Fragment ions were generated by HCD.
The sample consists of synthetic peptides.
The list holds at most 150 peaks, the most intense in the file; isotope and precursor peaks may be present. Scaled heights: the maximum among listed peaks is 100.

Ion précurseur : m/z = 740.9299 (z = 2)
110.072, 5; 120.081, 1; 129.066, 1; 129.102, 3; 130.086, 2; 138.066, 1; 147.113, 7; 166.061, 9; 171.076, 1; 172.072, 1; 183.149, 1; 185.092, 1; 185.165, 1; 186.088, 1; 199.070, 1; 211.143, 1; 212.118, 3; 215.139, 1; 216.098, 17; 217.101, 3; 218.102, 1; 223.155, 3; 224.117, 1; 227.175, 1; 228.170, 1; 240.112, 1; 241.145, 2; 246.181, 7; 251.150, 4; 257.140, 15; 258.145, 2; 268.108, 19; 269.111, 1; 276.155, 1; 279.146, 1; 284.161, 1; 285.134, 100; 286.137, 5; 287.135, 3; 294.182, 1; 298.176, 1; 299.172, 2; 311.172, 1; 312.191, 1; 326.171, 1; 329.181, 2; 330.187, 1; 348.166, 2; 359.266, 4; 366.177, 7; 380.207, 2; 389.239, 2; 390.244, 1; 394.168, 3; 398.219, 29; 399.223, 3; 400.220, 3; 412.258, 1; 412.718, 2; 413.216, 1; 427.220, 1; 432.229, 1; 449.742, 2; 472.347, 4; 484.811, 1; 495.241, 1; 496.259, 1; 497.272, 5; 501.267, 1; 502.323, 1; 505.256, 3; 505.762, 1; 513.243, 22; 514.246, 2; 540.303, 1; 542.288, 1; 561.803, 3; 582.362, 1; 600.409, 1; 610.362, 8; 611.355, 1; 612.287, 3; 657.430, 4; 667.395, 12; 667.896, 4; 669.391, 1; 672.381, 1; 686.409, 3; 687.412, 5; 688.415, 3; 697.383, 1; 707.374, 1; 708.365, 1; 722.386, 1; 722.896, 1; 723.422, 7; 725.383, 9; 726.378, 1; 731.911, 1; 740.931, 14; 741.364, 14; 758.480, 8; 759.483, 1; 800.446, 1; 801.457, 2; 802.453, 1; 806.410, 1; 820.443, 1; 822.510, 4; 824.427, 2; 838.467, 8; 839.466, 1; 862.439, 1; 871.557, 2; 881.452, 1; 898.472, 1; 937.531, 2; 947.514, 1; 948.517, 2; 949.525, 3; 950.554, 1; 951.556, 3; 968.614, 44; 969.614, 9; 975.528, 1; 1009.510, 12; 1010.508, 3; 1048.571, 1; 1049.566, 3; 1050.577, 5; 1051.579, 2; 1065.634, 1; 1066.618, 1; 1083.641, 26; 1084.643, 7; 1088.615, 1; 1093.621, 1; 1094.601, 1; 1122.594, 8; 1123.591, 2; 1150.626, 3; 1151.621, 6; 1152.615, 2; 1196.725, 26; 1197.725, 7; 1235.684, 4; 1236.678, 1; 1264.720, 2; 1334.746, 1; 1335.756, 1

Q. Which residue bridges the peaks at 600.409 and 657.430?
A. Taking the difference yields 57.021, in agreement with glycine (G), residue mass 57.021.

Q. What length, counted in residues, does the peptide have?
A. 13 residues in total.

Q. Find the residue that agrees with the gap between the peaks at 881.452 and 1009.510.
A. The observed gap, 128.058, agrees with the residue mass of glutamine (Q), 128.059.

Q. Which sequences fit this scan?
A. FHIDPITGQIIVK
Estimated probability: 99%

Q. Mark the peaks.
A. imm. H at 110.072, imm. F at 120.081, y1-H2O at 129.102, y1-NH3 at 130.086, y1 at 147.113, int. PI-CO at 183.149, int. GQ at 186.088, int. PI at 211.143, int. IT at 215.139, int. HI-CO at 223.155, int. II at 227.175, y2-H2O at 228.170, y2 at 246.181, int. HI at 251.150, a2 at 257.140, a2 isotope at 258.145, b2 at 285.134, b2 isotope at 286.137, int. TGQ at 287.135, int. PIT-H2O at 294.182, int. GQI at 299.172, int. PIT at 312.191, int. IDP at 326.171, y3 at 359.266, int. HID at 366.177, b3-H2O at 380.207, b3 at 398.219, b3 isotope at 399.223, int. ITGQ at 400.220, int. GQII at 412.258, b7^2 at 412.718, b7^2 isotope at 413.216, int. DPIT at 427.220, b8-H2O^2 at 432.229, y4 at 472.347, y9^2 at 484.811, int. PITGQ at 497.272, b9^2 at 505.256, b9^2 isotope at 505.762, b4 at 513.243, b4 isotope at 514.246, b10^2 at 561.803, y5 at 600.409, y6 at 657.430, y12^2 at 667.395, y12^2 isotope at 667.896, prec^2 at 740.931, y7 at 758.480, y7 isotope at 759.483, b7 at 824.427, y8 at 871.557, b8 at 881.452, y9 at 968.614, y9 isotope at 969.614, b9 at 1009.510, b9 isotope at 1010.508, y10-H2O at 1065.634, y10-NH3 at 1066.618, y10 at 1083.641, y10 isotope at 1084.643, a10 at 1094.601, b10 at 1122.594, b10 isotope at 1123.591, y11 at 1196.725, y11 isotope at 1197.725, b11 at 1235.684, b11 isotope at 1236.678, b12 at 1334.746, b12 isotope at 1335.756

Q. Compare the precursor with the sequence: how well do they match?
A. The deviation from the calculated m/z of 740.9298 is +0.2 ppm.

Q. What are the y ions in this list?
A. y1, y2, y3, y4, y5, y6, y7, y8, y9, y10, y11 and y12.

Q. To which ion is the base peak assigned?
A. m/z 285.134 corresponds to b2, i.e. the first 2 residues (FH), charge 1+.